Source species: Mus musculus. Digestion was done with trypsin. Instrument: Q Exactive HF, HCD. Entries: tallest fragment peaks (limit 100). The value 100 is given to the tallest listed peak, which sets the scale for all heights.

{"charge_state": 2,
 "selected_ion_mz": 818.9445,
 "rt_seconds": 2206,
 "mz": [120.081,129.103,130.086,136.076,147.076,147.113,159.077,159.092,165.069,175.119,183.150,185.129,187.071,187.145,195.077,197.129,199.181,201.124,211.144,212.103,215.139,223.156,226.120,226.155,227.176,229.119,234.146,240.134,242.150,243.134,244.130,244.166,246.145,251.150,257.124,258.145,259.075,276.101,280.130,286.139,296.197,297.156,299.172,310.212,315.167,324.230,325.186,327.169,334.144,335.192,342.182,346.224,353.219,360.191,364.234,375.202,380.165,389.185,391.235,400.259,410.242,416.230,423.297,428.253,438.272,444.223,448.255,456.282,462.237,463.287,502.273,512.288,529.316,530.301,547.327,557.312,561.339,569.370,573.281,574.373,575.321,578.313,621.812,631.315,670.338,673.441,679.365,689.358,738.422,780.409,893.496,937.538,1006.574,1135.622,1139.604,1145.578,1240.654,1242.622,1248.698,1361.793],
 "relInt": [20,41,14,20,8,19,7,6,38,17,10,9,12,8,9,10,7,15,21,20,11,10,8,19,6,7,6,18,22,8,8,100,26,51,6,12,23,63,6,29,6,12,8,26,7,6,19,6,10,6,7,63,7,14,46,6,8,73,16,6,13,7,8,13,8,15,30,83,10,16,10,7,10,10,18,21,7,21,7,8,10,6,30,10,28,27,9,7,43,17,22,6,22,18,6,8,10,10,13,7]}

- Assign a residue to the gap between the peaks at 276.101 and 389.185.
  The gap is 113.084, which matches leucine or isoleucine (L/I), residue mass 113.084.

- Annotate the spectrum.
  147.113	y1 +K
234.146	y2 +S
335.192	y3 +T
463.287	y4 +K
578.313	y5 +D
679.365	y6 +T
780.409	y7 +T
893.496	y8 +I
1006.574	y9 +I
1135.622	y10 +E
1248.698	y11 +L
1361.793	y12 +L
276.101	b2 +M[+15.9949]Q
389.185	b3 +L
502.273	b4 +L
631.315	b5 +E
129.103	y1-H2O
130.086	y1-NH3
212.103	b2-CH4SO
259.075	b2-NH3
325.186	b3-CH4SO
438.272	b4-CH4SO

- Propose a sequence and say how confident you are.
  M[+15.9949]QLLEIITTDKTSK (99%)